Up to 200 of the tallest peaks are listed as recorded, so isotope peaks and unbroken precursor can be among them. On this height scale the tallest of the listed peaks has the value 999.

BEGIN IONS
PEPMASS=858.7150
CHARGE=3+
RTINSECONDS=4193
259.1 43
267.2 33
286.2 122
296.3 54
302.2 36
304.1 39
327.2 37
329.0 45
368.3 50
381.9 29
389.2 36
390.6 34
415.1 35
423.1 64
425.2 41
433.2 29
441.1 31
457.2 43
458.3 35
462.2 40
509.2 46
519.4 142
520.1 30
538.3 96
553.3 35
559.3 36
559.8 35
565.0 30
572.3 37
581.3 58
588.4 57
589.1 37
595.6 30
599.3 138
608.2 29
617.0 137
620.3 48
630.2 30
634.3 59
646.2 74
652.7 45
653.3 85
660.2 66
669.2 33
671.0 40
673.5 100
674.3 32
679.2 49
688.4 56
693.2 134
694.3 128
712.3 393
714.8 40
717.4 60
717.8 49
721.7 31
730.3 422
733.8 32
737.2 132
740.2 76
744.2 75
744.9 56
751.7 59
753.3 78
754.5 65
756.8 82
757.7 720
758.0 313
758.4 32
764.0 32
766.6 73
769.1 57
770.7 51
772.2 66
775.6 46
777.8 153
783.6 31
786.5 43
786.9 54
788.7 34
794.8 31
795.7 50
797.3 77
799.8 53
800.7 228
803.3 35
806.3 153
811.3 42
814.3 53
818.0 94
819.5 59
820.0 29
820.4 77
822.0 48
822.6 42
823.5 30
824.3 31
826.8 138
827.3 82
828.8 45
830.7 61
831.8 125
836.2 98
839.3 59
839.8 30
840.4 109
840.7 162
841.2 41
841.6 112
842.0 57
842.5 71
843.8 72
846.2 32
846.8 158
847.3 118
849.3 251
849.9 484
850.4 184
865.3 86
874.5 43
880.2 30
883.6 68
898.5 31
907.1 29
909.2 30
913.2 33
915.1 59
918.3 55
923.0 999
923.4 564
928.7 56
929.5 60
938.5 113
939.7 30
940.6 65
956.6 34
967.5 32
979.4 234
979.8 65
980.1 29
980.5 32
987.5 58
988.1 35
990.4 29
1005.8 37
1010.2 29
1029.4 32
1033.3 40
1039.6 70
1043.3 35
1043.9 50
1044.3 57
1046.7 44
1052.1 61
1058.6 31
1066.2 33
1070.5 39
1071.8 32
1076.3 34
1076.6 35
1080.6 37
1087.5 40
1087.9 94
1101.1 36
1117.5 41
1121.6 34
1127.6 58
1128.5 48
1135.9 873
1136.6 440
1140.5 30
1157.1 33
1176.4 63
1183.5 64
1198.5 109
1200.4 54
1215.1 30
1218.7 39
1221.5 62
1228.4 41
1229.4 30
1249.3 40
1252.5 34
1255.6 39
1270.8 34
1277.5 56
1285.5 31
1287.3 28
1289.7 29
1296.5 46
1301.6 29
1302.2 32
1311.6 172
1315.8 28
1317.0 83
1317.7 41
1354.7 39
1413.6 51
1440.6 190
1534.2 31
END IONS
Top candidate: SSEPSELPSGVIVHNDDM[Oxidation]ATGMER
How sure: 75%
Other candidates: SSEPSELPSGVIVHNDDMATGM[Oxidation]ER (confidence 15%)
Positional isomers that this scan does not fully resolve.
Protein: Uncharacterized protein (AB1Y20_018303, A0AB34JRV2) | Protein's organism: Prymnesium parvum | Neutral mass: 2573.123 Da
Identified fragments (best match): 811.3 y(7), 923.0 y(17) 2+, 979.4 y(18) 2+, 1087.9 y(20) 2+, 757.7 y(21) 3+, 617.0 b(6), 730.3 b(7), 827.3 b(8), 1183.5 b(12), 599.3 b(6)-H2O, 712.3 b(7)-H2O, 286.2 y(2)-H2O or b(3)-H2O, 1135.9 y(21) 2+ or b(22) 2+

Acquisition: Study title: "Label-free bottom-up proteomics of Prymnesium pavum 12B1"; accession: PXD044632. The specimen is from Prymnesium parvum. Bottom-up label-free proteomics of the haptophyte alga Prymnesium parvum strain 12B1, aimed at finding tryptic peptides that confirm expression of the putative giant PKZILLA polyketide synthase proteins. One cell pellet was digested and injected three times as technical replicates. Experimental condition: strain: 12B1; material: lyophilized cell pellet; extract: tryptic peptides (urea/SDS lysate). Protease used: trypsin. Acquisition: CID on Orbitrap Fusion. MS2 resolution: low (0.5 m/z tolerance).